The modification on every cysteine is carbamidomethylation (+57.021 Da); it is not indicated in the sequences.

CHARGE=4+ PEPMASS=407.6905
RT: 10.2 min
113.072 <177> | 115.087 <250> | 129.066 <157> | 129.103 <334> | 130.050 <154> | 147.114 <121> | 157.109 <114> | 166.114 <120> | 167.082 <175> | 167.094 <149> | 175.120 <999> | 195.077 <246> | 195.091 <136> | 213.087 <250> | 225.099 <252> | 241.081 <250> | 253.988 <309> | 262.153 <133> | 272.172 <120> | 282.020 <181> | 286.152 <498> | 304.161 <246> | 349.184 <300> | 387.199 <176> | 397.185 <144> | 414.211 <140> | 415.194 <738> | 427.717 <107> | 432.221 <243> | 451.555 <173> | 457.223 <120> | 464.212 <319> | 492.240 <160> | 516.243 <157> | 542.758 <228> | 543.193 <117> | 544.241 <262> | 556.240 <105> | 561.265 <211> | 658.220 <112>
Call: REEETERHEQER 99%
PTMs: none
Error: -1.1 ppm
Matched intensity: 48%
Source protein: Trichohyalin (TCHH, Q07283)
Residues: 460-471
Taxon: Homo sapiens
Neutral mass: 1626.733 Da
Order not fixed by the main ion series: R1-E2, R7-H8
Peaks accounted for: y1 (175.12); b3 (415.19); b2 (286.15); b4 (544.24); y2 (304.16); y3 (432.22); y8^2+ (542.76); y4 (561.27); a3 (387.20); y7^2+ (492.24); a4 (516.24); b3-18 (397.19); y3-18 (414.21); y1-18 (157.11); y6^2+ (427.72)

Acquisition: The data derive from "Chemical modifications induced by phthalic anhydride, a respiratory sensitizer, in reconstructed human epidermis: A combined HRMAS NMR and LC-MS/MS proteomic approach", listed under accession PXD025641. The sample was obtained from Homo sapiens. Experimental condition: material: reconstructed human epidermis; treatment: phthalic anhydride (13C). The enzyme used for digestion was trypsin. MS/MS acquired on Q Exactive HF.